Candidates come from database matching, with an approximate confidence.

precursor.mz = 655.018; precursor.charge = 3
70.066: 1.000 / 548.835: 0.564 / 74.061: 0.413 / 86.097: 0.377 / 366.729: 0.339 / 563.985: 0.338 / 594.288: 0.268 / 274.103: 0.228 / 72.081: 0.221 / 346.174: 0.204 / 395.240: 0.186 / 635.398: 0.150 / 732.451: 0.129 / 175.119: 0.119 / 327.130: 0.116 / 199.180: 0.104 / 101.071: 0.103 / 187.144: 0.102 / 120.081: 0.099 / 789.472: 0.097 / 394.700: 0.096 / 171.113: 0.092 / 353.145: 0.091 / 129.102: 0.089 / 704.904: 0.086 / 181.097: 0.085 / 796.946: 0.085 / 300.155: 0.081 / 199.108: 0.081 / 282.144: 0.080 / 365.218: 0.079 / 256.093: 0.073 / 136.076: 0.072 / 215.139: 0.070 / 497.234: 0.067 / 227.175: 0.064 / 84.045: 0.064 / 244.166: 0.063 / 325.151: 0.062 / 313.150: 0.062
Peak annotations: {"y1": 175.119, "y5": 635.398, "y6": 732.451, "y6^2": 366.729, "y7": 789.472, "y7^2": 395.240, "y10^2": 548.835, "y13^2": 704.904, "y15^2": 796.946, "y16^3": 563.985, "b3": 274.103, "b3-H2O": 256.093, "b4-H2O": 353.145, "int(LG)": 171.113, "int(TP-H2O)": 181.097, "int(TP)": 199.108, "int(PPS)": 282.144, "int(PSQ)": 313.150, "int(PPLG)": 365.218, "int(PSPSQ)": 497.234, "int(PPSPSQ)": 594.288, "imm. P": 70.066, "imm. T": 74.061, "imm. Q-NH3": 84.045, "imm. L/I": 86.097, "imm. Q": 101.071}
Matches:
1) GDTPPSPSQPPLGPPIHIR | 90%
Backbone bonds with an ion: 8 of 18
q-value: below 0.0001
Protein: MHD domain-containing protein (CNAG_07571, J9VI21)
Position in protein: 646-664
Taxon: Cryptococcus neoformans
Order taken from the database: G1-T3, P5-S6, P7-Q9, P10-L12, P15-I18

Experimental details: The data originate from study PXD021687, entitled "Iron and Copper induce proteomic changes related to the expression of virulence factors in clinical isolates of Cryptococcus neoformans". This sample is of Cryptococcus neoformans VNI origin. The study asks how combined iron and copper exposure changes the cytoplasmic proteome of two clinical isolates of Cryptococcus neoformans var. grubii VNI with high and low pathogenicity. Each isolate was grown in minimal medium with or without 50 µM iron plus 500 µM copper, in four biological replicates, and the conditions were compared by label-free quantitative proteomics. Cleavage enzyme: trypsin. Acquisition instrument: Q Exactive HF.